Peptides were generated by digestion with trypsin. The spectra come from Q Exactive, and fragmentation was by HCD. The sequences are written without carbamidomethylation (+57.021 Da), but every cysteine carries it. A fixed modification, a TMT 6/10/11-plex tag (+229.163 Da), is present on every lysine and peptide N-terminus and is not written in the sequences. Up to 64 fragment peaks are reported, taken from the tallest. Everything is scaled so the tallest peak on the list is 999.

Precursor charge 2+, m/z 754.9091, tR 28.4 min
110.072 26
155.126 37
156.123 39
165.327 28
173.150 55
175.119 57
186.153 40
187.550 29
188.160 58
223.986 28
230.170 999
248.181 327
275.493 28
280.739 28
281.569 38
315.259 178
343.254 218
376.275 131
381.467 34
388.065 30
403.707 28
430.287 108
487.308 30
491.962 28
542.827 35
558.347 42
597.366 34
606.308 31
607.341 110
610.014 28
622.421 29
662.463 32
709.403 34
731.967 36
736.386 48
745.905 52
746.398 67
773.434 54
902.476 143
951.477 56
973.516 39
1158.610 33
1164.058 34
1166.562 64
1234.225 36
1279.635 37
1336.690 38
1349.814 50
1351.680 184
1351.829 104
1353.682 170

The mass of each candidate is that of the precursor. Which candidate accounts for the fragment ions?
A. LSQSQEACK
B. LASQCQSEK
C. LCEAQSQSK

Final answer: A, LSQSQEACK.

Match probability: 99%
Assignments: intact tag (230.170), a(1) (315.259), b(1) (343.254), y(1) (376.275), b(2) (430.287), b(3) (558.347), y(3) (607.341), y(4) (736.386), parent-H2O 2+ (745.905), parent-NH3 2+ (746.398), b(5) (773.434), b(6) (902.476), y(6) (951.477), b(7) (973.516), y(8) (1166.562)